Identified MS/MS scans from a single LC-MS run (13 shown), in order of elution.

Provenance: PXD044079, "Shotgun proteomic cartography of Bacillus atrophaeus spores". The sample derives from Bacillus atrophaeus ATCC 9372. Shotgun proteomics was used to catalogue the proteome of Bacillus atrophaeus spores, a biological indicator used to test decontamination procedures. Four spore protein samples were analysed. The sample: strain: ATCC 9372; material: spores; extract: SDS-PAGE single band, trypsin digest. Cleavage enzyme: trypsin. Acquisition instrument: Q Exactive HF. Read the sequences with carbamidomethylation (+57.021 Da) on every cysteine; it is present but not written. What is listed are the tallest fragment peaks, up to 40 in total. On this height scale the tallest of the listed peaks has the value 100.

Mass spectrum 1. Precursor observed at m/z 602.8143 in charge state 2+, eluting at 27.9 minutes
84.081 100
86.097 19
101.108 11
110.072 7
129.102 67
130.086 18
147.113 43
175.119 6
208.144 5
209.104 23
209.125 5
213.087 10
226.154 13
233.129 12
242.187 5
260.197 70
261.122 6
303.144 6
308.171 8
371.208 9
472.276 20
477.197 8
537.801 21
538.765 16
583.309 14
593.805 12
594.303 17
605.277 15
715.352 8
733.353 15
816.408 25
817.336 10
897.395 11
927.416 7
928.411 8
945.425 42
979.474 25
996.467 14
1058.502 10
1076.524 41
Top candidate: KPYTDQPDIK 99%
Precursor mass error: +0.4 ppm
Species: Bacillus atrophaeus
Matched peaks: 84.08 -> imm(K-NH3); 86.10 -> imm(L/I); 101.11 -> a1; 129.10 -> y1-H2O; 130.09 -> y1-NH3; 147.11 -> y1; 208.14 -> b2-H2O; 209.13 -> b2-NH3; 213.09 -> int PD; 226.15 -> b2; 233.13 -> int PY-CO; 242.19 -> y2-H2O; 260.20 -> y2; 261.12 -> int PY; 371.21 -> b3-H2O; 472.28 -> y4; 477.20 -> int PYTD; 538.77 -> y9 2+; 583.31 -> y5-NH3; 593.81 -> precursor-H2O 2+; 594.30 -> precursor-NH3 2+; 733.35 -> b6; 816.41 -> y7; 927.42 -> b8-H2O; 928.41 -> b8-NH3; 945.43 -> b8; 979.47 -> y8; 1076.52 -> y9

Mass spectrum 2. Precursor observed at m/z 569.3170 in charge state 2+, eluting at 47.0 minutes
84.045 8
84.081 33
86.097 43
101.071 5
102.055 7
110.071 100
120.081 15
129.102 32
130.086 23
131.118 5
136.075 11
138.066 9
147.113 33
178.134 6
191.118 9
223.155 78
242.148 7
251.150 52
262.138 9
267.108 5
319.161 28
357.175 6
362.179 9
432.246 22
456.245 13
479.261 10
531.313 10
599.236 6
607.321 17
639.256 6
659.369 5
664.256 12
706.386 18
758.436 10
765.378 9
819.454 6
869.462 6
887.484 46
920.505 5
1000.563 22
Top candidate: HIEVQVIGDK 99%
Precursor mass error: +0.4 ppm
Species: Bacillus atrophaeus
Matched peaks: 84.05 -> imm(E-H2O); 84.08 -> imm(K-NH3); 86.10 -> imm(L/I); 101.07 -> imm(Q); 102.06 -> imm(E); 110.07 -> imm(H); 129.10 -> y1-H2O; 130.09 -> y1-NH3; 147.11 -> y1; 223.16 -> a2; 251.15 -> b2; 262.14 -> y2; 319.16 -> y3; 357.18 -> int EVQ; 362.18 -> b3-H2O; 432.25 -> y4; 456.25 -> int EVQV; 479.26 -> b4; 531.31 -> y5; 607.32 -> b5; 659.37 -> y6; 706.39 -> b6; 758.44 -> y7; 869.46 -> y8-H2O; 887.48 -> y8; 1000.56 -> y9

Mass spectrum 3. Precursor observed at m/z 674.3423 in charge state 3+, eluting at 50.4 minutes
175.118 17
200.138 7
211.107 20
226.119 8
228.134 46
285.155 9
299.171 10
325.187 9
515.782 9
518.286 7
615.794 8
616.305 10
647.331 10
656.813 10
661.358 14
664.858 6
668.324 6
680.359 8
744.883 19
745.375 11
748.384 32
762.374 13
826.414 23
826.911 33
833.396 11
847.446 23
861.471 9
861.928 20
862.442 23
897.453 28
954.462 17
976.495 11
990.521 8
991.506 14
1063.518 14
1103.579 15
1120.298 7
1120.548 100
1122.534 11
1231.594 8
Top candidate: LNAAYETIDRHAESFRK 90%
Precursor mass error: -3.7 ppm
Species: Bacillus atrophaeus
Matched peaks: 200.14 -> a2; 211.11 -> b2-NH3; 228.13 -> b2; 299.17 -> b3; 515.78 -> y8 2+; 680.36 -> y11 2+; 744.88 -> y12 2+; 826.41 -> y13 2+; 826.91 -> y13 2+ M+1; 861.93 -> y14 2+; 897.45 -> y15 2+; 954.46 -> y16 2+

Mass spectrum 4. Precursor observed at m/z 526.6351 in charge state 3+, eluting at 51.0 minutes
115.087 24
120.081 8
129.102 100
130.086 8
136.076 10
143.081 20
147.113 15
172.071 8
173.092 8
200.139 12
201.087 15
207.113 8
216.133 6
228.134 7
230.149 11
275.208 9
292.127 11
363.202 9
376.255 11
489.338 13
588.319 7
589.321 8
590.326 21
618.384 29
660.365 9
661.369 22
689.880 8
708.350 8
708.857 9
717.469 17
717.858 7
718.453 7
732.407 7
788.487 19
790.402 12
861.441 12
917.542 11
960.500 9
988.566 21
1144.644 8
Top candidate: AKAYGVAEAVELTKK 99%
Precursor mass error: +0.6 ppm
Species: Bacillus atrophaeus
Matched peaks: 129.10 -> y1-H2O; 130.09 -> y1-NH3; 136.08 -> imm(Y); 147.11 -> y1; 173.09 -> int AE-CO; 200.14 -> b2; 201.09 -> int AE; 228.13 -> int GVA; 230.15 -> int TK; 275.21 -> y2; 292.13 -> int AYG; 363.20 -> int KAY; 376.26 -> y3; 489.34 -> y4; 590.33 -> b6; 618.38 -> y5; 661.37 -> b7; 689.88 -> y13 2+; 788.49 -> y7; 790.40 -> b8; 861.44 -> b9; 917.54 -> y8; 960.50 -> b10; 988.57 -> y9; 1144.64 -> y11

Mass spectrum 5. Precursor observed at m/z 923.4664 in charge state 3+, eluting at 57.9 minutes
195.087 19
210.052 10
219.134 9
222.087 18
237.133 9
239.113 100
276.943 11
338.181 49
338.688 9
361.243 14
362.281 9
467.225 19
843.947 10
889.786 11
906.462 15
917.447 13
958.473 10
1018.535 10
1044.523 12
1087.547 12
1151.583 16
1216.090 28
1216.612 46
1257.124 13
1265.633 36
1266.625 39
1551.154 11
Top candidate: THVEQSYLIEEGVQHNKDNSVTIK 90%
Precursor mass error: -0.1 ppm
Species: Bacillus atrophaeus
Matched peaks: 237.13 -> int HV; 239.11 -> b2; 338.18 -> b3; 361.24 -> y3; 467.23 -> b4; 889.79 -> y23 3+; 917.45 -> precursor-H2O 3+; 958.47 -> b8; 1018.54 -> y9; 1087.55 -> y19 2+; 1151.58 -> y20 2+; 1216.09 -> y21 2+; 1257.12 -> y22-NH3 2+; 1265.63 -> y22 2+; 1266.63 -> y11-NH3

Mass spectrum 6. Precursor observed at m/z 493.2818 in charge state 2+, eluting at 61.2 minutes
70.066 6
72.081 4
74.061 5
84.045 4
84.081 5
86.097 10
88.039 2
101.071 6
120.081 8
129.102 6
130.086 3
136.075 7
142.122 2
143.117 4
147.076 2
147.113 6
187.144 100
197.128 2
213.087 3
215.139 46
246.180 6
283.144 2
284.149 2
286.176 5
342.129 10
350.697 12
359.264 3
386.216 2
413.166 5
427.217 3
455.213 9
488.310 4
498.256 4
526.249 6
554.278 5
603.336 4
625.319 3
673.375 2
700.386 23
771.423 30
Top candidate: TLAPDEIVK 99%
Precursor mass error: -0.1 ppm
Species: Bacillus atrophaeus
Matched peaks: 70.07 -> imm(P); 72.08 -> imm(V); 74.06 -> a1; 84.05 -> imm(E-H2O); 84.08 -> imm(K-NH3); 86.10 -> imm(L/I); 88.04 -> imm(D); 129.10 -> y1-H2O; 130.09 -> y1-NH3; 147.11 -> y1; 187.14 -> a2; 197.13 -> b2-H2O; 213.09 -> int PD; 215.14 -> b2; 246.18 -> y2; 286.18 -> b3; 342.13 -> int PDE; 350.70 -> y6 2+; 359.26 -> y3; 386.22 -> y7 2+; 413.17 -> int APDE; 455.21 -> int PDEI; 488.31 -> y4; 498.26 -> b5; 554.28 -> int PDEIV; 603.34 -> y5; 700.39 -> y6; 771.42 -> y7

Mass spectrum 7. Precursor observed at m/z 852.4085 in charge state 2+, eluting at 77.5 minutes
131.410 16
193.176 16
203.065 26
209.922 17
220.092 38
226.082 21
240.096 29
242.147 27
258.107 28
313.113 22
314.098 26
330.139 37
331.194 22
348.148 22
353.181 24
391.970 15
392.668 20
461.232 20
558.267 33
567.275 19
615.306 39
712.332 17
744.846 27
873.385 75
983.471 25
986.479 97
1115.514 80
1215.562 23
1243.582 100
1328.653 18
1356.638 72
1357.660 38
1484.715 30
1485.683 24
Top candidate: ERLTDEEIEQLQNS 99%
Precursor mass error: +0.9 ppm
Species: Bacillus atrophaeus
Matched peaks: 203.07 -> y2-NH3; 220.09 -> y2; 240.10 -> int EQ-H2O; 242.15 -> int QL; 258.11 -> int EQ; 330.14 -> y3-H2O; 348.15 -> y3; 461.23 -> y4; 558.27 -> b9 2+; 615.31 -> b5; 873.39 -> b7; 986.48 -> b8; 1115.51 -> b9; 1243.58 -> b10; 1328.65 -> a11; 1356.64 -> b11; 1484.72 -> b12

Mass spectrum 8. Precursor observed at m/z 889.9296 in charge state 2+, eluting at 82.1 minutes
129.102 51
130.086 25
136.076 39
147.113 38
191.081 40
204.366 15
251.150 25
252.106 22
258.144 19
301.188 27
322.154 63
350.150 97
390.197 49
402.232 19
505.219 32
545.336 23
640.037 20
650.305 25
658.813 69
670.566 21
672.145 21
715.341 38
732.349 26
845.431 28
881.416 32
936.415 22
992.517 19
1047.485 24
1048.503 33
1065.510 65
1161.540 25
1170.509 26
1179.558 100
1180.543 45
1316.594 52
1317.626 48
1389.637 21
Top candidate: YWLHNGYINIDNEK 99%
Precursor mass error: +1.3 ppm
Species: Bacillus atrophaeus
Matched peaks: 129.10 -> y1-H2O; 130.09 -> y1-NH3; 136.08 -> imm(Y); 147.11 -> y1; 251.15 -> int LH; 252.11 -> int HN; 258.14 -> y2-H2O; 322.15 -> a2; 350.15 -> b2; 390.20 -> y3; 505.22 -> y4; 650.31 -> y11-NH3 2+; 658.81 -> y11 2+; 715.34 -> y12 2+; 732.35 -> y6; 845.43 -> y7; 881.42 -> precursor-NH3 2+; 1047.49 -> b8; 1048.50 -> y9-NH3; 1065.51 -> y9; 1161.54 -> b9; 1179.56 -> y10; 1316.59 -> y11; 1389.64 -> b11

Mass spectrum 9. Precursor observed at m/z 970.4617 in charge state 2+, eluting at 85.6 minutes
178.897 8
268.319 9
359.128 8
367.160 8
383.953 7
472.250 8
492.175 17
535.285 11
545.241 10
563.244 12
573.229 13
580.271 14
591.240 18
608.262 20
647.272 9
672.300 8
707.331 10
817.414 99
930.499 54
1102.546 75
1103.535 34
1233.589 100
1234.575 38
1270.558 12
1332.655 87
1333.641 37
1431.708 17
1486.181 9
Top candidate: SSGYNVVMGDLPGQGTTTR 90%
Precursor mass error: -0.9 ppm
Species: Bacillus atrophaeus
Matched peaks: 492.18 -> b5-NH3; 535.29 -> y5; 580.27 -> a6; 591.24 -> b6-NH3; 608.26 -> b6; 707.33 -> b7; 817.41 -> y8; 930.50 -> y9; 1102.55 -> y11; 1233.59 -> y12; 1332.66 -> y13; 1431.71 -> y14

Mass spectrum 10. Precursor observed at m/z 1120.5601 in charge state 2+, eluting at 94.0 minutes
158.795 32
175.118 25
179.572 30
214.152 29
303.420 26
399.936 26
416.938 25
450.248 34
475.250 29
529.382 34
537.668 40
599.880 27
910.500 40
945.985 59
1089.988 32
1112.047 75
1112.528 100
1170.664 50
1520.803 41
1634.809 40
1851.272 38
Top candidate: WYAGKDYADFLHEDLKIR 90%
Precursor mass error: -0.2 ppm
Species: Bacillus atrophaeus
Matched peaks: 175.12 -> y1; 529.38 -> y4; 910.50 -> y7; 945.99 -> y16 2+; 1112.05 -> precursor-NH3 2+; 1170.66 -> y9; 1634.81 -> y13

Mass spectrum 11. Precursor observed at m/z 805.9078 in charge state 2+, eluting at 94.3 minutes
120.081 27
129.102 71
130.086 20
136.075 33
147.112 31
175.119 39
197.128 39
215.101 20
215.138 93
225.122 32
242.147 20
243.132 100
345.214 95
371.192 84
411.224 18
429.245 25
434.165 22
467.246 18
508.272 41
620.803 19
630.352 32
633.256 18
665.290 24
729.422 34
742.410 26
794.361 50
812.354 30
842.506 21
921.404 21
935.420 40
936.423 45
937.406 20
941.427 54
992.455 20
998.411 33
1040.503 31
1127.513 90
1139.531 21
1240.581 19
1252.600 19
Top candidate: LEQLSVFGNDYPTK 99%
Precursor mass error: +1.4 ppm
Species: Bacillus atrophaeus
Matched peaks: 120.08 -> imm(F); 129.10 -> y1-H2O; 130.09 -> y1-NH3; 136.08 -> imm(Y); 147.11 -> y1; 215.14 -> a2; 225.12 -> b2-H2O; 242.15 -> int QL; 243.13 -> b2; 345.21 -> y3; 371.19 -> b3; 434.17 -> int FGND; 467.25 -> b4-NH3; 508.27 -> y4; 620.80 -> y11 2+; 794.36 -> y7; 941.43 -> y8; 1040.50 -> y9; 1127.51 -> y10

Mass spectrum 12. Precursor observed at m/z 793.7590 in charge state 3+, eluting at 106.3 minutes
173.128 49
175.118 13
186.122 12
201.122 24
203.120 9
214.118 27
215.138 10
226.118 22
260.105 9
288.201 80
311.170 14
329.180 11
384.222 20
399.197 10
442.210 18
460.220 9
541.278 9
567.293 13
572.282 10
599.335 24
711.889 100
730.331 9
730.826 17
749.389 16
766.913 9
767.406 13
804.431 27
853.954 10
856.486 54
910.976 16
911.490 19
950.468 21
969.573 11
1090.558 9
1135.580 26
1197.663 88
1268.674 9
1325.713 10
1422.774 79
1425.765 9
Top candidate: SIAGMVNVGQPGAPMLPKVEDLR 99%
Precursor mass error: +4.3 ppm
Species: Bacillus atrophaeus
Matched peaks: 173.13 -> a2; 175.12 -> y1; 186.12 -> int VN-CO; 201.12 -> b2; 214.12 -> int VN; 226.12 -> int QP; 260.11 -> int AGM; 288.20 -> y2; 311.17 -> b4-H2O; 329.18 -> b4; 399.20 -> int NVGQ; 442.21 -> b5-H2O; 460.22 -> b5; 541.28 -> b6-H2O; 567.29 -> int PGAPML; 599.34 -> y10 2+; 711.89 -> y13 2+; 766.91 -> y14-H2O 2+; 767.41 -> y14-NH3 2+; 804.43 -> y15 2+; 853.95 -> y16 2+; 856.49 -> y7; 910.98 -> y17 2+; 969.57 -> y8; 1197.66 -> y10; 1325.71 -> y12; 1422.77 -> y13

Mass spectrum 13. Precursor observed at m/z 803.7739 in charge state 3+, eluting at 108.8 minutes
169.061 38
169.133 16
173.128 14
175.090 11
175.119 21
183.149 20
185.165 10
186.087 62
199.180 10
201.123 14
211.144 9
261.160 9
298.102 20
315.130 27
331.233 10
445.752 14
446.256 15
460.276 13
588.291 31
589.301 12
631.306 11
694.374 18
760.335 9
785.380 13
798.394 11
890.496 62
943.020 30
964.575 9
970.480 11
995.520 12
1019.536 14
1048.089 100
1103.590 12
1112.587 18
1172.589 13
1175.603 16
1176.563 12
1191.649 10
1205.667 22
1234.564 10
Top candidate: GQEPITVRPGELLEPVSFEAIK 90%
Precursor mass error: +2.0 ppm
Species: Bacillus atrophaeus
Matched peaks: 169.06 -> b2-NH3; 173.13 -> int TV-CO; 183.15 -> int PI-CO; 186.09 -> b2; 201.12 -> int TV; 211.14 -> int PI; 298.10 -> b3-NH3; 315.13 -> b3; 331.23 -> y3; 445.75 -> y8 2+; 446.26 -> y8 2+ M+1; 460.28 -> y4; 631.31 -> int PVSFEA; 694.37 -> y6; 890.50 -> y8; 943.02 -> y17 2+; 1019.54 -> y9; 1048.09 -> y19 2+